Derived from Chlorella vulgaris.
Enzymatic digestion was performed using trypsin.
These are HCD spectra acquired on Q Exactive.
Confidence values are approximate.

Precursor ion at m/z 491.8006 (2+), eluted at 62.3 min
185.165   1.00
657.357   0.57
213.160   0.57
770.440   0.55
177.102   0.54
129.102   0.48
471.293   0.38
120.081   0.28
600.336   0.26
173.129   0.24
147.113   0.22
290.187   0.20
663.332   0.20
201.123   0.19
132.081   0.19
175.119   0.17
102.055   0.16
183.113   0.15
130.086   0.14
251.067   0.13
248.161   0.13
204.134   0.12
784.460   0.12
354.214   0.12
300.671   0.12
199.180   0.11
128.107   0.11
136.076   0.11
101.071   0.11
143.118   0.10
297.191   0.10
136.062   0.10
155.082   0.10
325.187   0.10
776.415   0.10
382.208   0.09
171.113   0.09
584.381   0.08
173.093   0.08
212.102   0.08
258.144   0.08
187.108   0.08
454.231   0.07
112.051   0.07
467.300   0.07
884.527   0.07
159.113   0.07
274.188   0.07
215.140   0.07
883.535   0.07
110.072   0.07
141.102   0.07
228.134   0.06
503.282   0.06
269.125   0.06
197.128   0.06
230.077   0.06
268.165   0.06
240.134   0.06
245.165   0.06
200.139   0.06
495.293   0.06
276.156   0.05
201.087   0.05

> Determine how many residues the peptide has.
Residues: 10.

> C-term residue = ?
Lysine, written K.

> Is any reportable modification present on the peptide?
No reportable modification.

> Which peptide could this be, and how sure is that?
VLLGPGGIEK
Confidence: secure, 99%

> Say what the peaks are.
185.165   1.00 a2
657.357   0.57 y7
213.160   0.57 b2
770.440   0.55 y8
177.102   0.54 none
129.102   0.48 y1-H2O
471.293   0.38 none
120.081   0.28 none
600.336   0.26 y6
173.129   0.24 none
147.113   0.22 y1
290.187   0.20 none
663.332   0.20 none
201.123   0.19 none
132.081   0.19 none
175.119   0.17 none
102.055   0.16 imm E
183.113   0.15 none
130.086   0.14 y1-NH3
251.067   0.13 none
248.161   0.13 none
204.134   0.12 none
784.460   0.12 none
354.214   0.12 none
300.671   0.12 y6^2+
199.180   0.11 none
128.107   0.11 none
136.076   0.11 none
101.071   0.11 none
143.118   0.10 none
297.191   0.10 none
136.062   0.10 none
155.082   0.10 none
325.187   0.10 internal LGPG
776.415   0.10 none
382.208   0.09 none
171.113   0.09 none
584.381   0.08 none
173.093   0.08 none
212.102   0.08 internal GPG
258.144   0.08 y2-H2O
187.108   0.08 none
454.231   0.07 internal PGGIE
112.051   0.07 none
467.300   0.07 none
884.527   0.07 none
159.113   0.07 none
274.188   0.07 none
215.140   0.07 none
883.535   0.07 none
110.072   0.07 none
141.102   0.07 none
228.134   0.06 internal GGI
503.282   0.06 y5
269.125   0.06 internal GPGG
197.128   0.06 none
230.077   0.06 none
268.165   0.06 internal LGP
240.134   0.06 none
245.165   0.06 none
200.139   0.06 none
495.293   0.06 none
276.156   0.05 y2
201.087   0.05 none

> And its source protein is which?
Malate dehydrogenase (D9Q98_005770, A0A9D4YWQ9), residues 322 to 331.